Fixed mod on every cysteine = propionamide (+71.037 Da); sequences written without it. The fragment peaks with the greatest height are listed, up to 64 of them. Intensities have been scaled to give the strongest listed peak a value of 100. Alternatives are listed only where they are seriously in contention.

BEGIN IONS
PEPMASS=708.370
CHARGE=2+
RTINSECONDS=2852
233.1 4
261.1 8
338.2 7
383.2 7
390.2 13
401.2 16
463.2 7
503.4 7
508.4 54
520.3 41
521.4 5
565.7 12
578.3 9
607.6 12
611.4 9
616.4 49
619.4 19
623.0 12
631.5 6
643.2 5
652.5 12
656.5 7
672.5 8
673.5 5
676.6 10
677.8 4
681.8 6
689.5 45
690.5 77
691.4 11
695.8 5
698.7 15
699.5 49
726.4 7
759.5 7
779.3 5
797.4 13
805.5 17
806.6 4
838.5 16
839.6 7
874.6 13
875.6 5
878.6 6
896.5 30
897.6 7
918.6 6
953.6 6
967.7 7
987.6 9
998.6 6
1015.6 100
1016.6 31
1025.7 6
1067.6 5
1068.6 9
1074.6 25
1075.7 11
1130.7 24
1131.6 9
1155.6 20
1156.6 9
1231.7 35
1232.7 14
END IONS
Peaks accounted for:
b4-H2O 383.2
b4 401.2
y4 463.2
y5-NH3 503.4
y10++ 508.4
y5 520.3
y5 M+1 521.4
b6 611.4
y12++ 616.4
y6 619.4
y7-H2O 672.5
y7 690.5
y7 M+1 691.4
parent-H2O++ 699.5
b7 726.4
b8 797.4
y8 805.5
y8 M+1 806.6
b9-H2O 878.6
b9 896.5
b9 M+1 897.6
y9 918.6
b10 953.6
y10-NH3 998.6
y10 1015.6
y10 M+1 1016.6
b11 1067.6
y11 1130.7
y11 M+1 1131.6
y12 1231.7
y12 M+1 1232.7
Peptide candidates:
1) AITDPLDAVGNTTK [99%]
PTMs: none
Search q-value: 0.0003
Measured neutral mass: 1414.725 Da
Order taken from the database: A1-I2, T12-K14

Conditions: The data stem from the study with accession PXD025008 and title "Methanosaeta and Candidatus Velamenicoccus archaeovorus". The sample: run type: fraction series; organism: Methanosaeta and Candidatus Velamenicoccus archaeovorus (enrichment culture); material: cells; medium: methanogenic medium with limonene as carbon source; extract: 10 000 S pellet (10kS cells); fraction: gel slice 10. Proteolytic enzyme: trypsin. Which instrument and fragmentation? LTQ Orbitrap Velos and CID. Fragment tolerance: 0.5 m/z.